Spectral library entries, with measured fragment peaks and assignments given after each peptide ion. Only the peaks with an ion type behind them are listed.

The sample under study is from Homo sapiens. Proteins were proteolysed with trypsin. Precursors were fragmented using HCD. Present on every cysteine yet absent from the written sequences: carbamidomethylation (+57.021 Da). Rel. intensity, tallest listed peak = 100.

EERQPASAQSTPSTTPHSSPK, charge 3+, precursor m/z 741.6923
mz=101.070, rel=7, annotation=Q immonium
mz=200.104, rel=3, annotation=AQ internal
mz=244.165, rel=5, annotation=y2
mz=390.684, rel=5, annotation=b7-18(2+)
mz=399.690, rel=7, annotation=b7(2+)
mz=415.196, rel=4, annotation=b3
mz=426.203, rel=10, annotation=b8-18(2+)
mz=435.208, rel=3, annotation=b8(2+)
mz=499.237, rel=10, annotation=b9(2+)
mz=519.765, rel=34, annotation=y10(2+)
mz=525.237, rel=6, annotation=b4-18
mz=533.748, rel=16, annotation=b10-18(2+)
mz=542.752, rel=8, annotation=b10(2+)
mz=543.255, rel=13, annotation=b4
mz=584.276, rel=7, annotation=b11-18(2+)
mz=652.337, rel=17, annotation=y6
mz=711.335, rel=13, annotation=b6
mz=780.367, rel=5, annotation=b7-18
mz=798.375, rel=16, annotation=b7
mz=841.419, rel=5, annotation=a8
mz=854.439, rel=7, annotation=y8
mz=869.409, rel=27, annotation=b8
mz=941.470, rel=14, annotation=y9
mz=997.472, rel=14, annotation=b9
mz=1038.518, rel=100, annotation=y10
mz=1066.506, rel=5, annotation=b10-18
mz=1084.494, rel=9, annotation=b10
mz=1139.575, rel=5, annotation=y11
mz=1185.552, rel=21, annotation=b11
mz=1226.618, rel=12, annotation=y12
Estimated probability: 99%

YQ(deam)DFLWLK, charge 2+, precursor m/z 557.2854
mz=120.082, rel=3, annotation=F immonium
mz=129.103, rel=5, annotation=y1-18
mz=130.087, rel=4, annotation=y1-17
mz=136.076, rel=100, annotation=Y immonium
mz=147.113, rel=9, annotation=y1
mz=159.092, rel=11, annotation=W immonium
mz=235.109, rel=1, annotation=DF-28 internal
mz=242.187, rel=1, annotation=y2-18
mz=260.198, rel=15, annotation=y2
mz=261.160, rel=1, annotation=FL internal
mz=263.103, rel=9, annotation=DF internal
mz=265.119, rel=46, annotation=a2
mz=272.176, rel=3, annotation=LW-28 internal
mz=275.103, rel=1, annotation=b2-18
mz=293.113, rel=13, annotation=b2
mz=300.170, rel=7, annotation=LW internal
mz=376.188, rel=17, annotation=DFL internal
mz=392.145, rel=3, annotation=Q(deam)DF internal
mz=408.140, rel=6, annotation=b3
mz=446.278, rel=21, annotation=y3
mz=505.230, rel=4, annotation=Q(deam)DFL internal
mz=559.362, rel=8, annotation=y4
mz=562.267, rel=10, annotation=DFLW internal
mz=706.433, rel=12, annotation=y5
mz=821.459, rel=52, annotation=y6
mz=932.489, rel=10, annotation=y7-18
mz=950.501, rel=20, annotation=y7
Estimated probability: 99%